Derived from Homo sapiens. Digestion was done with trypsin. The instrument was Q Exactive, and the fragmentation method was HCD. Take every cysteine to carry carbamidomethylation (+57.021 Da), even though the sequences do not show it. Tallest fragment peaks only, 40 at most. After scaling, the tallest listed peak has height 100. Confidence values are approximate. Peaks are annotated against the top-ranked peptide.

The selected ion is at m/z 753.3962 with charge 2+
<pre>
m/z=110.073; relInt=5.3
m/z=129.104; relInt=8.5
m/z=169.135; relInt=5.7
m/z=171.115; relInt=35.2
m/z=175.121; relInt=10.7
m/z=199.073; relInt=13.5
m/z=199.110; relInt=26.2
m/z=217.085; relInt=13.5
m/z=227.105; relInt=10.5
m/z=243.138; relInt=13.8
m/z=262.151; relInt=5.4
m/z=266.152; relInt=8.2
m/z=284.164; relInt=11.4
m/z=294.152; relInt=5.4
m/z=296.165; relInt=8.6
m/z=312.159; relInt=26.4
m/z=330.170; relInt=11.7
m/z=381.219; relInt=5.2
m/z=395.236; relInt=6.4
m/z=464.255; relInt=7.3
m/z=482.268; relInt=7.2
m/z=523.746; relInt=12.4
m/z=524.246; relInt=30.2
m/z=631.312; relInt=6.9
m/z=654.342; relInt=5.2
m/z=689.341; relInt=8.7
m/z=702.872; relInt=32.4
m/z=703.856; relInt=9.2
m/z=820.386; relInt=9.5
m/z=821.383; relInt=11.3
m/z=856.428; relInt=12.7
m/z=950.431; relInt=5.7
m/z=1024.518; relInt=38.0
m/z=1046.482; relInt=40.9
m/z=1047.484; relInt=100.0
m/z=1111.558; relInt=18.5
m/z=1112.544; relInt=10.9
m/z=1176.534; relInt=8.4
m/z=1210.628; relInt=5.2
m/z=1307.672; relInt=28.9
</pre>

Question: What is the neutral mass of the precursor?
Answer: 1504.778 Da, found by subtracting 1.00728 from the m/z and multiplying the difference by 2.

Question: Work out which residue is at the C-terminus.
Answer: Arginine (R)

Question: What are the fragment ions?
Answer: 175.121 y1+, 631.312 y5+, 856.428 y7+, 1024.518 y9+, 1111.558 y10+, 1210.628 y11+, 1307.672 y12+, 654.342 y12++, 702.872 y13++, 199.110 b2+, 296.165 b3+, 395.236 b4+, 482.268 b5+, 464.255 b5-H2O+, 171.115 a2+, 266.152 internal-PAP, 284.164 internal-PVS, 381.219 internal-PPVS

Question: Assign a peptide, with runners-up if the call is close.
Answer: TPPVSPAPQPTEER
Est. probability: 0.99

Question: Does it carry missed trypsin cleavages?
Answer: No.

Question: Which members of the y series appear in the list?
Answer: y1, y5, y7, y9, y10, y11, y12 and y13.